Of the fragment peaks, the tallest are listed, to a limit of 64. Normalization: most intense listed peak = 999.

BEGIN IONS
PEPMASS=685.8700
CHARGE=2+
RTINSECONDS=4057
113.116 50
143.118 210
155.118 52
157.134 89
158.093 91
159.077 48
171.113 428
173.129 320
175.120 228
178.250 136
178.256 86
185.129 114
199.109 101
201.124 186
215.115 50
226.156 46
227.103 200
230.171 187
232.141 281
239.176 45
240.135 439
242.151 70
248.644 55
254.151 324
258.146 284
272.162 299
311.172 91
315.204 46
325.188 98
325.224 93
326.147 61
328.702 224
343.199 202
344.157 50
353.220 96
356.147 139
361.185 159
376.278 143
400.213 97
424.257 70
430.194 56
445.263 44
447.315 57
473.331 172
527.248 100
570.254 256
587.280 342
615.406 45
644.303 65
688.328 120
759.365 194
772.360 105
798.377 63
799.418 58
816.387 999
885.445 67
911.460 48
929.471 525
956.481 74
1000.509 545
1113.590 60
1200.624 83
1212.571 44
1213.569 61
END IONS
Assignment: VASIALGATPEEGR (99%)
Modified residues: none; Molecular formula: C58H99N17O21; Monoisotopic mass: 1369.7201 Da; Share of listed intensity explained: 76%; Backbone bonds with an ion: 11 of 13; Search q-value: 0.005; From protein: NMT1/THI5 like domain protein (Dhaf_2659, B8FW73); Location: 111-124; Species: Desulfitobacterium hafniense; Order not shown by the fragments: V1-A2, P10-E11
Assigned peaks:
175.12  y1
232.14  y2
361.19  y3
587.28  y5
688.33  y6
759.37  y7
816.39  y8
929.47  y9
1000.51  y10
1113.59  y11
1200.62  y12
171.11  b2
258.15  b3
158.09  y1-NH3
215.12  y2-NH3
344.16  y3-NH3
570.25  y5-NH3
798.38  y8-H2O
911.46  y9-H2O
240.14  b3-H2O
353.22  b4-H2O
424.26  b5-H2O
143.12  a2
157.13  internal IA-CO
159.08  internal AS
173.13  internal SI-CO
185.13  internal IA
199.11  internal TP
201.12  internal SI
227.10  internal PE
242.15  internal ALG
254.15  internal ASI-H2O
272.16  internal ASI
343.20  internal ASIA
356.15  internal PEE

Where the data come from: Organism(s): Desulfitobacterium hafniense DCB-2. Recorded for this sample: strain: DCB-2; material: cells; extract: OFF-Gel peptide fraction; fraction: 02. Digestion enzyme: trypsin. Fragmentation was carried out by HCD, with Orbitrap Fusion Lumos as the instrument.